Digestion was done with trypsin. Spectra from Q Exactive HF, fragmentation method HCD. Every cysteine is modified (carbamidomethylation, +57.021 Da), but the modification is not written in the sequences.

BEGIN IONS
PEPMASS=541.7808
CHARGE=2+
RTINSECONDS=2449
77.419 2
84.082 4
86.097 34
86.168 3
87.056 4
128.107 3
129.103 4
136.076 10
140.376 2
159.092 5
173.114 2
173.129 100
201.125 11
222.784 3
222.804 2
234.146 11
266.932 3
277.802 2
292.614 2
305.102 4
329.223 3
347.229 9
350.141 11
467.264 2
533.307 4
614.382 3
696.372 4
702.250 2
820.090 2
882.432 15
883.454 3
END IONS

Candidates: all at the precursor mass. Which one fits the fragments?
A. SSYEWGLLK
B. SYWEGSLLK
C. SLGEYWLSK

C, sequence SLGEYWLSK. Ion matches (b and y): 0 for A, 0 for B and 6 for C.

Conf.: firm
What each peak is:
84.082  imm K-NH3
86.097  imm L/I
129.103  y1-H2O
136.076  imm Y
159.092  imm W
173.129  a2
201.125  b2
234.146  y2
329.223  y3-H2O
347.229  y3
533.307  y4
696.372  y5
882.432  y7